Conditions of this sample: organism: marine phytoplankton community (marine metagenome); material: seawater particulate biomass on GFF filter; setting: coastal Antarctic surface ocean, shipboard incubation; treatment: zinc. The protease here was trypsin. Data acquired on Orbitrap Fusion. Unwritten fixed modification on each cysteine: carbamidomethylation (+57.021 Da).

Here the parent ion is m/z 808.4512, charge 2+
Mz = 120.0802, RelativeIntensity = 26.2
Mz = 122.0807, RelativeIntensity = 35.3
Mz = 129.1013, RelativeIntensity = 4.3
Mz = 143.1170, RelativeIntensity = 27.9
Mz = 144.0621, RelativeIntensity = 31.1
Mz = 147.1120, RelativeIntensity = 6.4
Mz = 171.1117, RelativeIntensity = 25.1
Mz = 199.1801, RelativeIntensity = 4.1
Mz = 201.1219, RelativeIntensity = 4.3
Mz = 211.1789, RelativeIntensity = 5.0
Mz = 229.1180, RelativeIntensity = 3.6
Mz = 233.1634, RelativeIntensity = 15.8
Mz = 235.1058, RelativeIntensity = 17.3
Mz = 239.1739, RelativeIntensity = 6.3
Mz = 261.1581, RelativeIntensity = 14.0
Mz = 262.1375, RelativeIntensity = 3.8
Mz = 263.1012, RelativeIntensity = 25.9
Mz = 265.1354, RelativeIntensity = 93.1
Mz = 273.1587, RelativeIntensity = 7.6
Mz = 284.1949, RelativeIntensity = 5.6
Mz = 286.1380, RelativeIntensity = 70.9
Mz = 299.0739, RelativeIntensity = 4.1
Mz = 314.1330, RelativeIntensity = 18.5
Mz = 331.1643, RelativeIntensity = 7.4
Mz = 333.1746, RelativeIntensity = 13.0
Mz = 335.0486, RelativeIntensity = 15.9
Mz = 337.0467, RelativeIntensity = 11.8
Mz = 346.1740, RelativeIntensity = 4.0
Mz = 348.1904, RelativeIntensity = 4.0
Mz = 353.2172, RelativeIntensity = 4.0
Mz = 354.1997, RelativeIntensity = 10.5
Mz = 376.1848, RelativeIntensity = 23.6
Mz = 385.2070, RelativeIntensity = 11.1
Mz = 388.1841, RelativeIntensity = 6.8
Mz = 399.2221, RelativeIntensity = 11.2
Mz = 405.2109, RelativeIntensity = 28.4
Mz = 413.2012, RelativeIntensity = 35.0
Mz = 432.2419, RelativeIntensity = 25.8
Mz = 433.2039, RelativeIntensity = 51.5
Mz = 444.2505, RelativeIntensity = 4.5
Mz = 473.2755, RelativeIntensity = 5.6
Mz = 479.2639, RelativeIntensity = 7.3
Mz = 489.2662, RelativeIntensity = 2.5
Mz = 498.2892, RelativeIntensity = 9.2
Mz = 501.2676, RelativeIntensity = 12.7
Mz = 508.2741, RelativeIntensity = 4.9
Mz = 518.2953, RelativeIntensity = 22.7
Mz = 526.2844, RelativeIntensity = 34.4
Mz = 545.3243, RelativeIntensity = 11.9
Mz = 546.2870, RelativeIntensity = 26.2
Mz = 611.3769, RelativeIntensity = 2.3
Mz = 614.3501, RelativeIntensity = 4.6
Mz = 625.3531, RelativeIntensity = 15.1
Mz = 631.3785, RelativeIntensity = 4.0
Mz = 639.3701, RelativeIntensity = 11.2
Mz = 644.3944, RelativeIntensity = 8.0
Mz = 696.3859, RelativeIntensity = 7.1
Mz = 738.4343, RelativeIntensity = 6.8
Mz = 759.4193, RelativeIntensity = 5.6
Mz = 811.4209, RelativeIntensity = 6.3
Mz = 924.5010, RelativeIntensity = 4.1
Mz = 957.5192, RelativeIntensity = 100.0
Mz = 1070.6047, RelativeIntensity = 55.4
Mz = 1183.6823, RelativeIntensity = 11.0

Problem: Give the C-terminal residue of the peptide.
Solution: K (lysine).

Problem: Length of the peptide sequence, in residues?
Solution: Number of residues: 15.

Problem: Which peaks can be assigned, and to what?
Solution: 957.52 y9, 286.14 b3, 1070.60 y10, 433.20 b4, 413.20 int(PTDV), 526.28 int(PTDVI), 405.21 a4, 143.12 a2, 120.08 immonium F, 546.29 b5, 263.10 int(DF), 432.24 y4, 171.11 b2, 376.18 int(IDF), 518.30 a5, 314.13 int(PTD), 235.11 int(DF-CO), 233.16 int(FI-CO), 625.35 int(PTDVIV), 261.16 int(FI), 333.17 y3, 545.32 y5, 399.22 int(IVAD), 1183.68 y11, 644.39 y6, 479.26 y9++, 147.11 y1, 759.42 y7, 284.19 int(IVA), 129.10 y1-H2O, 201.12 int(ID-CO), 262.14 y2, 229.12 int(ID), 489.27 int(IDFI)

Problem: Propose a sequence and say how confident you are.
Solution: GIDFILPTDVIVADK
Estimated confidence: almost certain

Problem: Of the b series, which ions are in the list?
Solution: b2, b3, b4 and b5.

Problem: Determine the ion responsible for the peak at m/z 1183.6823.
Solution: The ion observed at m/z 1183.6823 is y11. It represents the last 11 residues (ILPTDVIVADK), charge 1+.